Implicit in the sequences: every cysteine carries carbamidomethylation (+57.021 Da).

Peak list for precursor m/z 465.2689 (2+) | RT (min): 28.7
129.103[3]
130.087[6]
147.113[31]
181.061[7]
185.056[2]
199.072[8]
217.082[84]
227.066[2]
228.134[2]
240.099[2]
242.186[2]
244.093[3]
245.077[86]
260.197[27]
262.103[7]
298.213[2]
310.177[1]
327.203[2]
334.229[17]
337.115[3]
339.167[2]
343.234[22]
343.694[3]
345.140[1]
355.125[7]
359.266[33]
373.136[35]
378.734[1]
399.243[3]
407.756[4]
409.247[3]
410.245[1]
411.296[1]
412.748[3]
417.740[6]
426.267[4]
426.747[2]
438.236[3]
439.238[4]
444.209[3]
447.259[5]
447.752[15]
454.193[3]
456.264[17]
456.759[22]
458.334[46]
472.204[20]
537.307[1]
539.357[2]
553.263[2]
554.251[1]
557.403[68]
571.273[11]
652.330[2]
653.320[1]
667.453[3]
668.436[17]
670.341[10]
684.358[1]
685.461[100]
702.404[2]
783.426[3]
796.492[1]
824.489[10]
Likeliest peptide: DEQVVVIK (99%)
Mass error: +0.3 ppm
Matched intensity: 85%
Order not shown by the fragments: none
Peak annotations:
129.103[3] [y1-H2O]
130.087[6] [y1-NH3]
147.113[31] [y1]
181.061[7] [?]
185.056[2] [?]
199.072[8] [?]
217.082[84] [a2]
227.066[2] [b2-H2O]
228.134[2] [internal QV]
240.099[2] [?]
242.186[2] [y2-H2O]
244.093[3] [?]
245.077[86] [b2]
260.197[27] [y2]
262.103[7] [?]
298.213[2] [internal VVV]
310.177[1] [?]
327.203[2] [internal QVV]
334.229[17] [?]
337.115[3] [?]
339.167[2] [?]
343.234[22] [y6++]
343.694[3] [?]
345.140[1] [a3]
355.125[7] [b3-H2O]
359.266[33] [y3]
373.136[35] [b3]
378.734[1] [?]
399.243[3] [y7-NH3++]
407.756[4] [y7++]
409.247[3] [?]
410.245[1] [?]
411.296[1] [internal VVVI]
412.748[3] [?]
417.740[6] [?]
426.267[4] [?]
426.747[2] [?]
438.236[3] [?]
439.238[4] [?]
444.209[3] [a4]
447.259[5] [?]
447.752[15] [?]
454.193[3] [b4-H2O]
456.264[17] [precursor-H2O++]
456.759[22] [precursor-NH3++]
458.334[46] [y4]
472.204[20] [b4]
537.307[1] [?]
539.357[2] [?]
553.263[2] [b5-H2O]
554.251[1] [b5-NH3]
557.403[68] [y5]
571.273[11] [b5]
652.330[2] [b6-H2O]
653.320[1] [b6-NH3]
667.453[3] [?]
668.436[17] [y6-NH3]
670.341[10] [b6]
684.358[1] [?]
685.461[100] [y6]
702.404[2] [?]
783.426[3] [b7]
796.492[1] [y7-H2O]
824.489[10] [?]

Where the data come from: The sample: run type: standard. Tandem mass spectra were obtained by HCD. Sample: chemically synthesised peptides.